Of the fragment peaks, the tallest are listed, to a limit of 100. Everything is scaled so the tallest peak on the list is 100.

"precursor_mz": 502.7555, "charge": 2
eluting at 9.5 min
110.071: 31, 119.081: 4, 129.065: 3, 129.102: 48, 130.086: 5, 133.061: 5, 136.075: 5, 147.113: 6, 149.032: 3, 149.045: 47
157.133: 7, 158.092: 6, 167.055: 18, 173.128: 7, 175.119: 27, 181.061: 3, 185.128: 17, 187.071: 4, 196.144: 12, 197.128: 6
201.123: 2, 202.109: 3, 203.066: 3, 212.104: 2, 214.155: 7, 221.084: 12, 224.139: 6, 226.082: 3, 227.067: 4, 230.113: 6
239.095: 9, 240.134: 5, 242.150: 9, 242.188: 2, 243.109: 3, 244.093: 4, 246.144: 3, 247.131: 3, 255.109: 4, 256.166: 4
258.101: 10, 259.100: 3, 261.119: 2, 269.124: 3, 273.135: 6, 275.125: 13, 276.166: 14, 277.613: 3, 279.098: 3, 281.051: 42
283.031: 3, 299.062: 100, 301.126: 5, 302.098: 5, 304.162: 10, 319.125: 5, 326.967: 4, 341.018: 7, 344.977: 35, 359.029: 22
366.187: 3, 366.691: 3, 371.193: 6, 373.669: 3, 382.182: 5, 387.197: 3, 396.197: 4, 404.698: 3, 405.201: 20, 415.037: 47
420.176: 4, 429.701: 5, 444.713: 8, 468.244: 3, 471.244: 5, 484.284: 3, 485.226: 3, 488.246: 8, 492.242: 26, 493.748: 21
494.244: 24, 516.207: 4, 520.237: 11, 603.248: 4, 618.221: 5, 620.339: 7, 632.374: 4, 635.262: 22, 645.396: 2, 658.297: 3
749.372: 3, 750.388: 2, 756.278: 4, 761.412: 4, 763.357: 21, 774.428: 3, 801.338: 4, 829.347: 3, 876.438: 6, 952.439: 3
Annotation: 175.119 y1 +R | 304.162 y2 +E | 520.237 y4 +SE | 635.262 y5 +D | 763.357 y6 +K | 382.182 y6++ | 876.438 y7 +L | 242.150 b2 +QL | 158.092 y1-NH3 | 373.669 y6-NH3++ | 224.139 b2-H2O | 468.244 b4-NH3 | 214.155 a2 | 493.748 precursor-H2O++ | 494.244 precursor-NH3++
Proposed sequence: QLKDSEER (confidence 0.99)
PTMs: none | Molecular formula: C40H69N13O17 | Theoretical neutral mass: 1003.4934 Da | Precursor mass error: +3.0 ppm | Protein: Glutathione synthetase (GSS, P48637) | Organism: Homo sapiens | Stretches of unproven order: S5-E6

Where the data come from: The origin of the sample is Homo sapiens. Digestion protease: trypsin. Instrument and fragmentation method: Orbitrap Fusion Lumos, HCD.